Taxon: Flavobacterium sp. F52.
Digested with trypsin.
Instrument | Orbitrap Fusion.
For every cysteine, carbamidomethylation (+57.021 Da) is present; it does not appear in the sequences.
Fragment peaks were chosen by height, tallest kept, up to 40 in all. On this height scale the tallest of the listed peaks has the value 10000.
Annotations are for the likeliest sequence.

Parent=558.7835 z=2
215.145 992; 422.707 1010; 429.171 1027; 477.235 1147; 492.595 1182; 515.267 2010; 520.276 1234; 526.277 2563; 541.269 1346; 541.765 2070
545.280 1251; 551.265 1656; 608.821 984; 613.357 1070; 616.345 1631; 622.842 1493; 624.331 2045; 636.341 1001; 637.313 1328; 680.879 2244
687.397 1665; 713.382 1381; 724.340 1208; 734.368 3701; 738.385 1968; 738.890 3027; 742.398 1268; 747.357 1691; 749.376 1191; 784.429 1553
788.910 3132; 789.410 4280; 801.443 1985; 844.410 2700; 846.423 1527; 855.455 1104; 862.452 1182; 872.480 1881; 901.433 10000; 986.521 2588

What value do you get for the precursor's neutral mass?
It comes to 1115.552 Da, via (m/z − 1.00728) × 2.

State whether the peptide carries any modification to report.
Modifications to report: none.

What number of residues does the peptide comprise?
A total of 10 residues.

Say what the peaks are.
422.71 (y7++), 515.27 (y9++), 545.28 (y4), 747.36 (y6), 844.41 (y7), 901.43 (y8)

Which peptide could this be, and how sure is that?
1) SKGPAMWSPR: 0.99